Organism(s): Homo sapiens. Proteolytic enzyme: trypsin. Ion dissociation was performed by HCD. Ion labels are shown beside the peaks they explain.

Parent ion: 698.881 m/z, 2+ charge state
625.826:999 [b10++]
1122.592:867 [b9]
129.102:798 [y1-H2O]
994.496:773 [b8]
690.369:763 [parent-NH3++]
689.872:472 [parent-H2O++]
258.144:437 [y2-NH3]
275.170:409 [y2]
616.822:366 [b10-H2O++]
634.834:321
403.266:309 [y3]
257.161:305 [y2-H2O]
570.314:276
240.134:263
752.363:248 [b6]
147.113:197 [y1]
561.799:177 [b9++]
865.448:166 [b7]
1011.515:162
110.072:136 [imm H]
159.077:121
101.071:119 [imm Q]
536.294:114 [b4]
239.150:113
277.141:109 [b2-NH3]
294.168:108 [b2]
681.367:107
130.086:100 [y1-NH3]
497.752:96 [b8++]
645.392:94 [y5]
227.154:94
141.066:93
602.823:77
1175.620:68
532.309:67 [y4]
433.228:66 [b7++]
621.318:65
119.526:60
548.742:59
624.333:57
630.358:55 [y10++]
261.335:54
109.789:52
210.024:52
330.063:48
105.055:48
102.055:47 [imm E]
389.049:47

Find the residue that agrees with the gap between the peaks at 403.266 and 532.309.
It works out to 129.043, which fits glutamate (E) (residue mass 129.043).

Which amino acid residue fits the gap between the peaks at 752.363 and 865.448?
Spacing 113.085 -> leucine or isoleucine (L/I), residue mass 113.084.

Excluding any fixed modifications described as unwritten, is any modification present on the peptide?
No modifications to list.

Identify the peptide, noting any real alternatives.
HRIESELEKQK (secure)

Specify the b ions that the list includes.
b2, b4, b6, b7, b8, b9 and b10.

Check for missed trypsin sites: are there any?
Yes, 2; the enzyme did not cut after R2 and K9.

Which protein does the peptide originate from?
IQ motif and SEC7 domain-containing protein 1 (IQSEC1, Q6DN90), residues 870 to 880.